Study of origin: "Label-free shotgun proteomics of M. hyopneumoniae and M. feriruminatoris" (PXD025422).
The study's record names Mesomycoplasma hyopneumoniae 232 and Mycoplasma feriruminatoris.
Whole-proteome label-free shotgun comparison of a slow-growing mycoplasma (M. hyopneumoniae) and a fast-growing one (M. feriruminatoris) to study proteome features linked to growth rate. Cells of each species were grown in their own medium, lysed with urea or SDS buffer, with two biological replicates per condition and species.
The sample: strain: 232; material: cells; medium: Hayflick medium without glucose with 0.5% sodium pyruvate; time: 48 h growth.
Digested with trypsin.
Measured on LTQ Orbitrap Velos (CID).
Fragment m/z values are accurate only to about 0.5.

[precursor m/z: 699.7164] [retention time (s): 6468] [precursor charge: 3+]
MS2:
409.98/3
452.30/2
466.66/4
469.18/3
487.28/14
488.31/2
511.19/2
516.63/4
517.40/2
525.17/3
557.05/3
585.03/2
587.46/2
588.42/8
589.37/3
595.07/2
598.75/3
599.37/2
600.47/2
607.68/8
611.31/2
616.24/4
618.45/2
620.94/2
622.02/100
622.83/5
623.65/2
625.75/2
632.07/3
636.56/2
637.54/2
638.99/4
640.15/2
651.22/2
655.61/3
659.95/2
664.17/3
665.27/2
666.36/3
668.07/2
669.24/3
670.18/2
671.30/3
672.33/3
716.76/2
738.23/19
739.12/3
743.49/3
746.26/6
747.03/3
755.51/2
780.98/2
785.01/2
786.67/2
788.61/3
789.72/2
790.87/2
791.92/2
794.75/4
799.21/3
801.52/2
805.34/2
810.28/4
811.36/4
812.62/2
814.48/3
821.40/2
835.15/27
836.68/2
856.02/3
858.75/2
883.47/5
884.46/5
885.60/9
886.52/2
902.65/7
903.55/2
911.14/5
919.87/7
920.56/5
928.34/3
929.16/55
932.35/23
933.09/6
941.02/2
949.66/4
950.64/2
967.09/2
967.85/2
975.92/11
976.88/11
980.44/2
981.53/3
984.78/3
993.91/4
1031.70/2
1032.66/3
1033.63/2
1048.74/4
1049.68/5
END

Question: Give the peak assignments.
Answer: 588.42 y5, 589.37 y5 isotope, 788.61 y7, 885.60 y8-NH3, 886.52 y8-NH3 isotope, 949.66 b8, 950.64 b8 isotope, 975.92 b17^2 or y17-H2O^2, 1048.74 b9, 1049.68 y9

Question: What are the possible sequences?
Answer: KFSPFQTLVFNSLAQEIK
P(correct): 98%
Runners-up: nothing close

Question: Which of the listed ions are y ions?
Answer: y5, y7 and y9.